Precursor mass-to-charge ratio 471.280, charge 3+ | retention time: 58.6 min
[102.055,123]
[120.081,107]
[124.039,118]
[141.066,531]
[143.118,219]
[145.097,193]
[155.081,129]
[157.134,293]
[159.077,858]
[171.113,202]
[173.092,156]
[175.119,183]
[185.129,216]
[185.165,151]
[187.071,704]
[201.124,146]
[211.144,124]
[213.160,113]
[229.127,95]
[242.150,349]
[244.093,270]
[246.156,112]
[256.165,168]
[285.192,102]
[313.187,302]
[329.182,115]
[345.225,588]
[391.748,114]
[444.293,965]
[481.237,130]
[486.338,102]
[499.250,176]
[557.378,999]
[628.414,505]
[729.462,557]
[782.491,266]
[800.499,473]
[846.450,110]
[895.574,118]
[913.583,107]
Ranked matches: {"GEGLAAIATALVVRA": 0.99}
Modifications: none; Chemical formula: C62H110N18O19; Monoisotopic mass: 1410.8195 Da; Bonds covered: 10 of 14; Precursor neutral mass: 1410.818 Da
Assigned peaks:
  102.055 immonium E
  143.118 internal GL-CO
  145.097 internal AT-CO
  155.081 internal AT-H2O
  157.134 internal LA-CO
  159.077 a2
  171.113 internal GL
  173.092 internal AT
  185.129 internal LA
  185.165 internal LV-CO
  187.071 b2
  213.160 internal LV
  229.127 y2-NH3
  242.150 internal GLA
  244.093 b3
  246.156 y2
  256.165 internal LAA
  313.187 internal GLAA
  345.225 y3
  391.748 y8-H2O++
  444.293 y4
  481.237 b6-H2O
  499.250 b6
  557.378 y5
  628.414 y6
  729.462 y7
  782.491 y8-H2O
  800.499 y8
  895.574 y9-H2O
  913.583 y9

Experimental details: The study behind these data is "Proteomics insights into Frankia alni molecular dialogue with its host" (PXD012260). Organism of origin: Frankia alni ACN14a. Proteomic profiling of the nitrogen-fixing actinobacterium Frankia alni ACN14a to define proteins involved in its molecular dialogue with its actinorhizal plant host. Sample details: strain: ACN14a. Cleavage enzyme: trypsin. For these measurements the instrument was Q Exactive.